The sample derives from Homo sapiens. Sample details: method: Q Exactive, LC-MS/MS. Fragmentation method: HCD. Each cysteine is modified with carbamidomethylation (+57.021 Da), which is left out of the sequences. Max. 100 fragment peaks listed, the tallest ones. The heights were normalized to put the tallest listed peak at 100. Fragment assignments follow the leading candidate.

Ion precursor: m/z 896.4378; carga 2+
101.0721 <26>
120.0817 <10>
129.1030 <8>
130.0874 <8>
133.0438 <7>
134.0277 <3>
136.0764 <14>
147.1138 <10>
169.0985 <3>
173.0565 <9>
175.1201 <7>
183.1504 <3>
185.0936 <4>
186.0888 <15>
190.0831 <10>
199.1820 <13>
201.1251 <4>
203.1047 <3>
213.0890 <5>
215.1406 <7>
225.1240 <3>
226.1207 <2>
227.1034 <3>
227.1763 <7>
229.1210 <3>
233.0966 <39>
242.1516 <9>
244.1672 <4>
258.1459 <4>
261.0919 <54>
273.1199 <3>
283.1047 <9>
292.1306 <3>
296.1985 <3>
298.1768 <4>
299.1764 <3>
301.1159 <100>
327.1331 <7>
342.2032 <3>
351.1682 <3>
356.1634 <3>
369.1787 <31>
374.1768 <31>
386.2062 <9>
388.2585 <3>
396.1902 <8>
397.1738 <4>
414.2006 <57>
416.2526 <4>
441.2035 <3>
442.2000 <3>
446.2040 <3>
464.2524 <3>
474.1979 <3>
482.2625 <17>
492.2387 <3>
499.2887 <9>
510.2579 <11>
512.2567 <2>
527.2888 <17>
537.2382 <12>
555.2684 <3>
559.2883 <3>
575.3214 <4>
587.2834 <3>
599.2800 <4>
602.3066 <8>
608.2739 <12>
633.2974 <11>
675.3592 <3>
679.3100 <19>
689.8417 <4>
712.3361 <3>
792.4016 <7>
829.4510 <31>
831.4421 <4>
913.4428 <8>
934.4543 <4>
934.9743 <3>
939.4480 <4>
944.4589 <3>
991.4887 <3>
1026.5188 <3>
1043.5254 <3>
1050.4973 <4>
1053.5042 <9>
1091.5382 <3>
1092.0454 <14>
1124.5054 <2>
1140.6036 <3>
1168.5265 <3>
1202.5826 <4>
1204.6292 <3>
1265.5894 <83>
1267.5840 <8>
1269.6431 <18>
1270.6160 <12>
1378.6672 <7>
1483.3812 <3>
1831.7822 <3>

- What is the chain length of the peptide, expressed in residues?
  The peptide is 16 residues long.

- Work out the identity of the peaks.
  147.1138 -> y1 | 537.2382 -> y4 | 608.2739 -> y5 | 679.3100 -> y6 | 792.4016 -> y7 | 1053.5042 -> y9 | 1168.5265 -> y10 | 1265.5894 -> y11 | 633.2974 -> y11++ | 1378.6672 -> y12 | 689.8417 -> y12++ | 173.0565 -> b2 | 301.1159 -> b3 | 414.2006 -> b4 | 527.2888 -> b5 | 129.1030 -> y1-H2O | 130.0874 -> y1-NH3 | 258.1459 -> y2-H2O | 283.1047 -> b3-H2O | 396.1902 -> b4-H2O | 397.1738 -> b4-NH3 | 510.2579 -> b5-NH3 | 273.1199 -> a3 | 386.2062 -> a4 | 499.2887 -> a5 | 185.0936 -> int. PD-CO | 186.0888 -> int. GQ | 199.1820 -> int. LL-CO | 213.0890 -> int. PD | 227.1763 -> int. LL | 242.1516 -> int. QL | 327.1331 -> int. PDN | 474.1979 -> int. PDNF | 587.2834 -> int. PDNFI | 101.0721 -> Q immonium | 120.0817 -> F immonium | 133.0438 -> C(cam) immonium

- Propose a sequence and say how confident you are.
  1) DGQLLPDNFIAACTEK (99%)

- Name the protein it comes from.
  S-formylglutathione hydrolase (ESD, P10768), residues 231 to 246.

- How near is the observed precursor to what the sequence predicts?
  Error +5.7 ppm vs. calculated m/z 896.4327.

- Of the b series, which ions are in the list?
  b2, b3, b4 and b5.

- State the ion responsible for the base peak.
  Ion: b3. m/z: 301.1159. Corresponds to the first 3 residues (DGQ), charge 1+.